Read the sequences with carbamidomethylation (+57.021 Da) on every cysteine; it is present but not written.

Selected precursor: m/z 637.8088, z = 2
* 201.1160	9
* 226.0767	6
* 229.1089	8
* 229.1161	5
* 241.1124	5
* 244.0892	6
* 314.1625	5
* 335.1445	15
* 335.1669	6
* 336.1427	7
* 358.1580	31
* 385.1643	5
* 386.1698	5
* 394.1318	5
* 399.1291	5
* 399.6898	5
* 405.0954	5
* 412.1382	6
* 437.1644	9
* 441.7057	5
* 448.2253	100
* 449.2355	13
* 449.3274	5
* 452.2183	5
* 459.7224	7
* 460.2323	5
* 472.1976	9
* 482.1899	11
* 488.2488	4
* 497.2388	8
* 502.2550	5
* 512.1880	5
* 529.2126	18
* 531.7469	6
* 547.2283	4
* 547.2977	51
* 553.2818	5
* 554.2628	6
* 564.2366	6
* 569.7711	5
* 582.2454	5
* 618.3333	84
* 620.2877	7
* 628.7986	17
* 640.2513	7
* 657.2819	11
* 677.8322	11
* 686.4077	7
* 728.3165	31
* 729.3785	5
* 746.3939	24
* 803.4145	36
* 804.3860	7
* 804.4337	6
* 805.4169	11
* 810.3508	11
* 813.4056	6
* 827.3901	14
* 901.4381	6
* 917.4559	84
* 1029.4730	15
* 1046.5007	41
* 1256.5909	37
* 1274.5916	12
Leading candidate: DIENGQAVLCR
Probability correct: 70%
Competing matches: DIENGQAVICR (prob. 25%)
The I/L forms fit the peaks equally well.
Annotation, assuming the first: {"y2": 335.1445, "y3": 448.2253, "y4": 547.2977, "y5": 618.3333, "y6": 746.3939, "y7": 803.4145, "y8": 917.4559, "y9": 1046.5007, "b2": 229.1161, "b3": 358.1580, "b4": 472.1976, "b6": 657.2819, "b7": 728.3165, "b8": 827.3901, "y9-NH3": 1029.4730, "b5-NH3": 512.1880, "b6-NH3": 640.2513, "b8-NH3": 810.3508, "prec-H2O++": 628.7986, "internal EN": 244.0892}

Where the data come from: Enzyme used for proteolysis: trypsin.